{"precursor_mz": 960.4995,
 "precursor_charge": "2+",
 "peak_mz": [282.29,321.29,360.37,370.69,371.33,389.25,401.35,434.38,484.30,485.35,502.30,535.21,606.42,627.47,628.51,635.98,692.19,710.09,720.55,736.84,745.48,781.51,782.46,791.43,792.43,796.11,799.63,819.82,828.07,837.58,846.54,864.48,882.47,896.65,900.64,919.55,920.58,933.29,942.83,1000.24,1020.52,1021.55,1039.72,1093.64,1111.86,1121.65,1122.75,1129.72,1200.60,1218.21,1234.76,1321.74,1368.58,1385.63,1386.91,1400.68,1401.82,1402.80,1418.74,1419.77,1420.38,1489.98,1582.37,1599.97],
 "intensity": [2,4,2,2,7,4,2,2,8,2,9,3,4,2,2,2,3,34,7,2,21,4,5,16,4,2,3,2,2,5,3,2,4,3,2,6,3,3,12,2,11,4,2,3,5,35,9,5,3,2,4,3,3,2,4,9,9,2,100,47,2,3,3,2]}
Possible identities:
1) IDTTAPSLTTQANATLSSK - 99%
Formula: C80H138N22O32 | Error: -0.2 ppm | Cleavages seen: 14 of 18 | Neutral mass: 1918.984 Da
Fragment assignments:
- 321.29: y3
- 434.38: y4
- 484.30: b5-H2O
- 485.35: b5-H2O M+1
- 502.30: b5
- 606.42: y6
- 710.09: y14^2
- 720.55: y7
- 745.48: y15^2
- 781.51: b8-H2O
- 782.46: b8-NH3
- 791.43: y8
- 792.43: y8 M+1
- 846.54: y17^2
- 882.47: b9-H2O
- 919.55: y9
- 920.58: y9 M+1
- 1020.52: y10
- 1021.55: y10 M+1
- 1121.65: y11
- 1122.75: y11 M+1
- 1129.72: b11
- 1200.60: b12
- 1234.76: y12
- 1321.74: y13
- 1385.63: b14
- 1400.68: y14-H2O
- 1418.74: y14
- 1419.77: y14 M+1
- 1489.98: y15
- 1599.97: b16

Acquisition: Species in the dataset: Bathymodiolus thermophilus and Bathymodiolus azoricus. Enzymatic digestion was performed using trypsin. Fragment masses are of low resolution, good to about 0.5 m/z.